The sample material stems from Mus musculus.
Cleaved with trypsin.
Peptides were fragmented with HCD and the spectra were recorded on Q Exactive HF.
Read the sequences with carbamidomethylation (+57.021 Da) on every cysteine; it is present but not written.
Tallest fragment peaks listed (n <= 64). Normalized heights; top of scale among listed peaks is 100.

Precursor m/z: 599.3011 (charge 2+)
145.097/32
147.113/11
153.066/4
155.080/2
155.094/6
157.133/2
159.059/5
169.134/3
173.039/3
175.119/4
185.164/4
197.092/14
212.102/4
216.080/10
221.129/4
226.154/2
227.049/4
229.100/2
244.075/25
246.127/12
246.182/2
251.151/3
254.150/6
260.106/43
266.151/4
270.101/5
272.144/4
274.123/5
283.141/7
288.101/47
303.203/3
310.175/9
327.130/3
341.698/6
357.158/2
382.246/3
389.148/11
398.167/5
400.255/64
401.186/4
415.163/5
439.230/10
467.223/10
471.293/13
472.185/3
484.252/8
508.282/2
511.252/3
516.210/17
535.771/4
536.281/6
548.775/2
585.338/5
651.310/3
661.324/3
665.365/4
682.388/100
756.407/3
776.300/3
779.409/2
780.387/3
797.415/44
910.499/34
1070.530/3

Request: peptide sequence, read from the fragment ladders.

With a charge of 2+, the precursor at m/z 599.3011 amounts to 1196.588 Da as a neutral molecule.

y series, read from the C-terminus, beginning at water plus a proton (19.018):
y1 147.113: +128.095 = K
y2 246.182: +99.069 = V
y3 303.203: +57.021 = G
y4 400.255: +97.052 = P
y5 471.293: +71.038 = A
y6 585.338: +114.045 = N
y7 682.388: +97.050 = P
y8 797.415: +115.027 = D
y9 910.499: +113.084 = L/I
y10 1070.530: +160.031 = C(+57.02)
The last y ion falls 127.06 short of MH+, which corresponds to T with the terminal +26.02

b ions, from the N-terminus, starting at a proton (1.007):
b 288.101: +287.094 = residues not identified by this step
b 401.186: +113.085 = L/I
b 516.210: +115.024 = D

Matched peptide: [Delta:H(2)C(2)]-TCLDPNAPGVK. Calculated mass: 1196.586 Da. Telling L from I takes more than these masses.

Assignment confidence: 90%
Assigned peaks:
682.388 → y7
400.255 → y4
288.101 → b2
797.415 → y8
260.106 → a2
910.499 → y9
516.210 → b4
471.293 → y5
246.127 → internal CL-CO
389.148 → internal CLD
147.113 → y1
283.141 → internal PNA
254.150 → internal PGV
536.281 → internal PNAPGV
341.698 → y7^2
585.338 → y6
274.123 → internal CL
398.167 → internal DPNA
401.186 → b3
665.365 → y7-NH3
212.102 → internal PN
535.771 → y10^2
303.203 → y3
1070.530 → y10
780.387 → y8-NH3
327.130 → internal DPN
382.246 → y4-H2O
779.409 → y8-H2O
155.080 → internal PG
246.182 → y2